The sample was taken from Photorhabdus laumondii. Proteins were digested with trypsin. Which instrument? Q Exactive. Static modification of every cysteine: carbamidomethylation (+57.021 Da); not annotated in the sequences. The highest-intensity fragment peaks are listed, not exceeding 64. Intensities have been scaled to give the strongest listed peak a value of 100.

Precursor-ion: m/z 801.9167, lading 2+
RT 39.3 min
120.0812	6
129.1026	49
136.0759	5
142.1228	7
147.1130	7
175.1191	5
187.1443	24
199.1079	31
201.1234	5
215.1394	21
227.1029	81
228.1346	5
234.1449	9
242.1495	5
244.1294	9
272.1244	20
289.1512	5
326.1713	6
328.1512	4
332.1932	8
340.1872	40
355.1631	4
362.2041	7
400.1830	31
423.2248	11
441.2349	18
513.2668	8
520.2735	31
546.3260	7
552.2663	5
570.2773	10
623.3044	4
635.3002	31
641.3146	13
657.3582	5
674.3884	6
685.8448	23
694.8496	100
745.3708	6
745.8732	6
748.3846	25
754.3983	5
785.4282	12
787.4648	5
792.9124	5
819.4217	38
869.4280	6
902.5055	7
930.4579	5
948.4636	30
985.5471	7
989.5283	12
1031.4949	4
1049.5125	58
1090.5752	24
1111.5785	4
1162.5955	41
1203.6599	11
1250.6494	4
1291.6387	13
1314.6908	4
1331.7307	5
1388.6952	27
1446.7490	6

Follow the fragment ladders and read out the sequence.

The precursor is at m/z 801.9167, its charge is 2+, and its neutral mass is 1601.819 Da.

The y series is read from the C-terminus and starts from water plus a proton (19.018):
y1 147.1130: +128.0952 = K
y2 234.1449: +87.0319 = S
y3 362.2041: +128.0592 = Q
y5 520.2735: +158.0694 = tentatively A + S, or G + T, order unknown
y6 635.3002: +115.0267 = perhaps D
y7 748.3846: +113.0844 = L/I
y8 819.4217: +71.0371 = A
y9 948.4636: +129.0419 = E
y10 1049.5125: +101.0489 = T
y11 1162.5955: +113.0830 = L/I
y12 1291.6387: +129.0432 = E
y13 1388.6952: +97.0565 = P
What is left from the last y ion to MH+: 214.13 = tentatively L/I + T, order unknown

b series from the N-terminal end, starting value H+ (1.007):
b2 215.1394: +214.1321 = tentatively L/I + T, order unknown
b4 441.2349: +226.0955 = tentatively E + P, order unknown

The steps fix {214.1321}PELTEAL{115.0267}{158.0694}QSK, where a mass stands for residues that they leave open. Any L could be I.

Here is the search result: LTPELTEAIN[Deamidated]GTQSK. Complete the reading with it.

214.1321: LT, 214.132 by calculation
115.0267: N[Deamidated], 115.027 by calculation
158.0694: GT, 158.069 by calculation
Peptide mass: 1601.815 Da (calculated).

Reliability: secure
Assigned peaks:
mz,ion
147.1130,y1+
234.1449,y2+
362.2041,y3+
520.2735,y5+
635.3002,y6+
748.3846,y7+
819.4217,y8+
948.4636,y9+
1049.5125,y10+
1162.5955,y11+
1291.6387,y12+
1388.6952,y13+
694.8496,y13++
745.3708,y14++
215.1394,b2+
441.2349,b4+
129.1026,y1-H2O+
930.4579,y9-H2O+
1031.4949,y10-H2O+
685.8448,y13-H2O++
423.2248,b4-H2O+
187.1443,a2+
792.9124,prec-H2O++
199.1079,internal TP
227.1029,internal PE
328.1512,internal TPE
340.1872,internal PEL
570.2773,internal PELTE
641.3146,internal PELTEA
745.8732,y14++ isotope